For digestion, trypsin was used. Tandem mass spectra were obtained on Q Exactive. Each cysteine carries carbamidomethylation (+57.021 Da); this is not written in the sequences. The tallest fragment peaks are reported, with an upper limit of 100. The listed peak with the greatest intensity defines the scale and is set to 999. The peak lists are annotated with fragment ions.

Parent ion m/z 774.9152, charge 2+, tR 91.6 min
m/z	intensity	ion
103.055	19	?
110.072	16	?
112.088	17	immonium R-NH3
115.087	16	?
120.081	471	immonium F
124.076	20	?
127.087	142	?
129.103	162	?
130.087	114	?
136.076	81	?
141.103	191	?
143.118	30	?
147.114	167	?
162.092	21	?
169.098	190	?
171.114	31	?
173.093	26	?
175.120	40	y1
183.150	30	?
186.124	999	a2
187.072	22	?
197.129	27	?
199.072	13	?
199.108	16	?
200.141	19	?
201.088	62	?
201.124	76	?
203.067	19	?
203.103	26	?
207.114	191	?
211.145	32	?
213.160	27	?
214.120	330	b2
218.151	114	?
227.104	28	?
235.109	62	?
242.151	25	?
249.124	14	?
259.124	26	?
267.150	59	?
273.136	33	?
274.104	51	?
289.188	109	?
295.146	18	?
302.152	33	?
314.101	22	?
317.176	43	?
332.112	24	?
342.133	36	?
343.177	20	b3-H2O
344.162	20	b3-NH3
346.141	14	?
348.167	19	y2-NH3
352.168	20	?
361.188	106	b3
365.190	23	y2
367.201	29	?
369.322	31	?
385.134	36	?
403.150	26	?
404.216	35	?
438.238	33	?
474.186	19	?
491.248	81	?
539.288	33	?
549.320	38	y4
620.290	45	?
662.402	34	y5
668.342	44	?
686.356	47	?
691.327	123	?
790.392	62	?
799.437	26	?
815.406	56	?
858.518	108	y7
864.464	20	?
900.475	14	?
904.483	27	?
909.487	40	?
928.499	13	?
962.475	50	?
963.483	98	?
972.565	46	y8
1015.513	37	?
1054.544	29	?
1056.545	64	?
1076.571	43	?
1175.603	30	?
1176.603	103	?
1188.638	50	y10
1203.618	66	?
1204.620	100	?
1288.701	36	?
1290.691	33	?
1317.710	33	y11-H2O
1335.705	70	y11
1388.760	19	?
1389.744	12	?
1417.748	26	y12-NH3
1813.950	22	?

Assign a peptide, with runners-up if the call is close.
{"NVFSENPVIAIW(kyn)R": 0.90}